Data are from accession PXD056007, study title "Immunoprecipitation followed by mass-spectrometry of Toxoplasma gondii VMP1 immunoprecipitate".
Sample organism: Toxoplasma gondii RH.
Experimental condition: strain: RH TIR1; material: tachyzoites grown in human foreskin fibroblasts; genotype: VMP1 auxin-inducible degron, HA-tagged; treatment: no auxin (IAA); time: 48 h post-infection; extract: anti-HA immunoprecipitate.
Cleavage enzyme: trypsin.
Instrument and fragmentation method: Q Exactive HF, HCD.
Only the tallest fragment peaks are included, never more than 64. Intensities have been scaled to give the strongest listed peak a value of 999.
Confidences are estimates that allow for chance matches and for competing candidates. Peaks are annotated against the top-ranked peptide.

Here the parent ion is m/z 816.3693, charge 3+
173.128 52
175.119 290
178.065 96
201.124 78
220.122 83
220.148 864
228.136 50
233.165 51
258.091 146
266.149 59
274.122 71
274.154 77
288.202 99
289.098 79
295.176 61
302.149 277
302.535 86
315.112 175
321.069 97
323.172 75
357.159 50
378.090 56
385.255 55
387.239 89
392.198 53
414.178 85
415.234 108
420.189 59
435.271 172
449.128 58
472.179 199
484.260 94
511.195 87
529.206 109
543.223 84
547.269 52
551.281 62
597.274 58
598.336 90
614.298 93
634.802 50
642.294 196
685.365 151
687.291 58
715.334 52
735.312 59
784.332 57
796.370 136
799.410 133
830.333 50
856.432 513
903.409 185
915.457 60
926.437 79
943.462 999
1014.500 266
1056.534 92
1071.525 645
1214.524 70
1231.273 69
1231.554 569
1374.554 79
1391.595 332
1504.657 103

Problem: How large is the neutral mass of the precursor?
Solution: Computed: 2446.086 Da. Method: (m/z − 1.00728) × 3.

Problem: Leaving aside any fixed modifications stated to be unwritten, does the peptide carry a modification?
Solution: Yes, it is modified: carbamidomethylation on C3, carbamidomethylation on C11 and carbamidomethylation on C12.

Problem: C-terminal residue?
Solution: The residue is arginine (R).

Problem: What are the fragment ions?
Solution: 175.12 = y1, 288.20 = y2, 435.27 = y3, 598.34 = y4, 685.37 = y5, 799.41 = y6, 856.43 = y7, 943.46 = y8, 1014.50 = y9, 1071.53 = y10, 1231.55 = y11, 1391.60 = y12, 903.41 = y16^2+, 315.11 = b3, 414.18 = b4, 529.21 = b5, 642.29 = b6, 796.37 = b8, 1056.53 = b10, 1504.66 = b14, 926.44 = y8-NH3, 1214.52 = y11-NH3, 1374.55 = y12-NH3, 687.29 = y12-H2O^2+, 511.20 = b5-H2O, 614.30 = a6, 258.09 = internal PC[Carbamidomethyl], 274.12 = internal LC[Carbamidomethyl], 289.10 = internal C[Carbamidomethyl]GA, 302.15 = internal PGF, 321.07 = internal C[Carbamidomethyl]C[Carbamidomethyl], 357.16 = internal PC[Carbamidomethyl]V, 378.09 = internal C[Carbamidomethyl]C[Carbamidomethyl]G, 415.23 = internal LPGF, 449.13 = internal C[Carbamidomethyl]C[Carbamidomethyl]GA

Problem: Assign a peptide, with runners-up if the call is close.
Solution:
#1 GPC[Carbamidomethyl]VDLPGFLC[Carbamidomethyl]C[Carbamidomethyl]GASGNSYFLR: 99%

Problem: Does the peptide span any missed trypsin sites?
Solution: Zero.

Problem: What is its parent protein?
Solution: Glideosome-associated protein with multiple-membrane spans GAPM3 (BN1205_019430, B9PIA4), residues 19 to 40.